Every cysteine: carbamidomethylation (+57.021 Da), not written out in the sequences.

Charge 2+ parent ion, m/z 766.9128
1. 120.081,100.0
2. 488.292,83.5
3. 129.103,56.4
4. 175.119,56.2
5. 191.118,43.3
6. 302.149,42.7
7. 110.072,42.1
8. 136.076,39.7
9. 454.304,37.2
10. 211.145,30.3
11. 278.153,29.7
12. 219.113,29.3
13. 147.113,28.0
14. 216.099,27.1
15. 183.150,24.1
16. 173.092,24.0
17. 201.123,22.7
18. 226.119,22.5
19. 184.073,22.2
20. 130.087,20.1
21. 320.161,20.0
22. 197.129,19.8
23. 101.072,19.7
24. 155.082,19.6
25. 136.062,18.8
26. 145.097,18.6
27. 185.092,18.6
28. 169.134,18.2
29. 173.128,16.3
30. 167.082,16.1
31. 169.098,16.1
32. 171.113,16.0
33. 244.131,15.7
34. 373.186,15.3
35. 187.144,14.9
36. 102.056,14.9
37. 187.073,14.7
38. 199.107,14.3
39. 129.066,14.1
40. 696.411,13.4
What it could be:
1. AFTAAGGQVLEPLMK [90%]
Modifications: none; Formula: C69H113N17O20S; Precursor mass error: +2.7 ppm; Intensity explained: 48%; Bonds covered: 5 of 14; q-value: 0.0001; Taxon: Neurospora crassa
Assignments:
imm. Q 101.072
imm. E 102.056
imm. F 120.081
y1-H2O 129.103
y1-NH3 130.087
y1 147.113
a2 191.118
b2 219.113
int TAA-H2O 226.119
int TAA 244.131
y2 278.153
b3-H2O 302.149
b3 320.161
b4-H2O 373.186
y4 488.292

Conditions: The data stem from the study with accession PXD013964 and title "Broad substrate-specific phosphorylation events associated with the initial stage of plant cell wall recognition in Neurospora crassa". Sampled organism(s): Neurospora crassa. The digesting enzyme was trypsin. Instrument for these spectra: Q Exactive.